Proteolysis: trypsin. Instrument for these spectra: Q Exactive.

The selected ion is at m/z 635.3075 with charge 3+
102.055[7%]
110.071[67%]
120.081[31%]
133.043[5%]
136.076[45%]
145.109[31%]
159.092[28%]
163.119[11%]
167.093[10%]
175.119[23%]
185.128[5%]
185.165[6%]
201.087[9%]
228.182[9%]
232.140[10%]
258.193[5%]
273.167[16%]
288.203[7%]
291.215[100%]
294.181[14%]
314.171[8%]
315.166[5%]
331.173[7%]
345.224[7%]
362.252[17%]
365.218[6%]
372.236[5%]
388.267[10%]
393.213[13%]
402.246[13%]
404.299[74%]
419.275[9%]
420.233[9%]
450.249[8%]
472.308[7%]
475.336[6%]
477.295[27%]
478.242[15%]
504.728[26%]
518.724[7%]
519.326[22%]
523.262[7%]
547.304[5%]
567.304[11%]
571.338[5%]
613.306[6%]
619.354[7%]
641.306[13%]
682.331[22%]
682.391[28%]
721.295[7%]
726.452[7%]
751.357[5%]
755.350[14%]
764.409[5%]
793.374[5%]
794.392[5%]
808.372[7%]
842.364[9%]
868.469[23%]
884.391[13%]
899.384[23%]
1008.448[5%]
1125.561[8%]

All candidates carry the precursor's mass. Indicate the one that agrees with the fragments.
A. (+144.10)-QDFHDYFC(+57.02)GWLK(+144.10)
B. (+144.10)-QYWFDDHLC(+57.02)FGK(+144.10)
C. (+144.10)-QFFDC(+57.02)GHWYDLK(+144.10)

C fits best.

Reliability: 99%
Fragment annotation:
y1+ 291.215
y2+ 404.299
y3+ 519.326
y4+ 682.391
y5+ 868.469
b1+ 273.167
b2+ 420.233
b3+ 567.304
b4+ 682.331
b5+ 842.364
b6+ 899.384
b7++ 518.724
y7-NH3++ 523.262
immonium H 110.071
immonium F 120.081
immonium C(cam) 133.043
immonium Y 136.076
immonium W 159.092
tag ion 145.109